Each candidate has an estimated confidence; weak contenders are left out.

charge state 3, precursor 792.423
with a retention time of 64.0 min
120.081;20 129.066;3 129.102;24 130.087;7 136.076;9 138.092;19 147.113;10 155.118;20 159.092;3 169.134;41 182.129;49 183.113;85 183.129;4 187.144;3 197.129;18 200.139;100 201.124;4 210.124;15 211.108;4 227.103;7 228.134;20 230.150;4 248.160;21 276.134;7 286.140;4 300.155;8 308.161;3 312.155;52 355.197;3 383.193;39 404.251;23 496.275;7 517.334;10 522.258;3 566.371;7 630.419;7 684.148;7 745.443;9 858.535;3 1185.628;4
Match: QVPVDAIFQKDEM[+15.9949]IDIIGVTK
Certainty: 90%
Not ruled out: none close
PTMs: oxidation on M13
Chemical formula: C106H175N25O34S
Explained intensity: 57%
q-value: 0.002
Observed mass: 2374.247 Da
Order not fixed by the main ion series: Q1-V2, P3-M13, G18-V19
Peak identities:
ion	m/z
y1	147.11
y2	248.16
y4	404.25
y5	517.33
y6	630.42
y7	745.44
y8	858.54
b2	228.13
y1-18	129.10
y1-17	130.09
y2-18	230.15
b2-18	210.12
b2-17	211.11
b3-17	308.16
b5-17	522.26
a2	200.14
int(VDA)	286.14
int(DAI)	300.16
int(PVD)	312.16
int(PVDA)	383.19
int(PVDAI)	496.28
immonium F	120.08

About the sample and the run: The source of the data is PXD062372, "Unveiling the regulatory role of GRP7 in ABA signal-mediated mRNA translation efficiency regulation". Derived from Arabidopsis thaliana. Peptides were produced with trypsin as the protease. Precursor fragmentation: HCD.